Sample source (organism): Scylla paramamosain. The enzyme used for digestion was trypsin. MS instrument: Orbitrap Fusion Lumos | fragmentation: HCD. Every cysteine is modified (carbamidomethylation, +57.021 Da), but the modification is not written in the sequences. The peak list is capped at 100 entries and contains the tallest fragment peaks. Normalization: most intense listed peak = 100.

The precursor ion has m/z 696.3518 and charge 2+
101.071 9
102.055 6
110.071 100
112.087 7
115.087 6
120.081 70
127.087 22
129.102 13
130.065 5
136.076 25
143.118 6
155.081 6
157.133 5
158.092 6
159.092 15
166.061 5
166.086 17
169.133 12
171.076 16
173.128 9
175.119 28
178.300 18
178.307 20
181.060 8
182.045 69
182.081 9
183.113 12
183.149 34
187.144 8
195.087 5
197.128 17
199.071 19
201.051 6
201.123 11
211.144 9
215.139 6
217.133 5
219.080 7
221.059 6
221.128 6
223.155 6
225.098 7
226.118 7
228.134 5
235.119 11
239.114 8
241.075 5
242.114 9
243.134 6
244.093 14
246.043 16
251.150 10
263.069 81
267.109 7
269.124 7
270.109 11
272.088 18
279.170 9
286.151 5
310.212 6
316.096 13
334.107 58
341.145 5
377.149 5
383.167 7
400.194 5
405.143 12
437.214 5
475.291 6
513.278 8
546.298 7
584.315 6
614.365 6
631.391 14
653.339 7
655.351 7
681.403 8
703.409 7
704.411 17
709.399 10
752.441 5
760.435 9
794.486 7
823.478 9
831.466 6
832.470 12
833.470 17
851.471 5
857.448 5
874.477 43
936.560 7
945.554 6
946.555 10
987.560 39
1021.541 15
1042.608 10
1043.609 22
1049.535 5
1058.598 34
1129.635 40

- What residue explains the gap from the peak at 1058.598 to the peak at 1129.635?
  Taking the difference yields 71.037, in agreement with alanine (A), residue mass 71.037.

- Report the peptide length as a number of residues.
  12 amino acid residues.

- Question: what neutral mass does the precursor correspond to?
  The neutral mass is 1390.689 Da, from (m/z − 1.00728) × 2.

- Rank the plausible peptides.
  - DM[Oxidation]AAINERPVIF	0.99

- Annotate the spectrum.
  166.086,y1
279.170,y2
475.291,y4
631.391,y5
760.435,y6
874.477,y7
987.560,y8
1058.598,y9
1129.635,y10
263.069,b2
334.107,b3
405.143,b4
614.365,y5-NH3
857.448,y7-NH3
199.071,b2-CH4SO
270.109,b3-CH4SO
316.096,b3-H2O
341.145,b4-CH4SO
1049.535,b10-CH4SO
377.149,a4
310.212,int PVI
400.194,int NER
513.278,int INER
102.055,imm E
112.087,imm R-NH3
120.081,imm F

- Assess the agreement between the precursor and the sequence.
  Theoretical m/z = 696.3530, thus error = -1.8 ppm.

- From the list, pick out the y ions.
  y1, y2, y4, y5, y6, y7, y8, y9 and y10.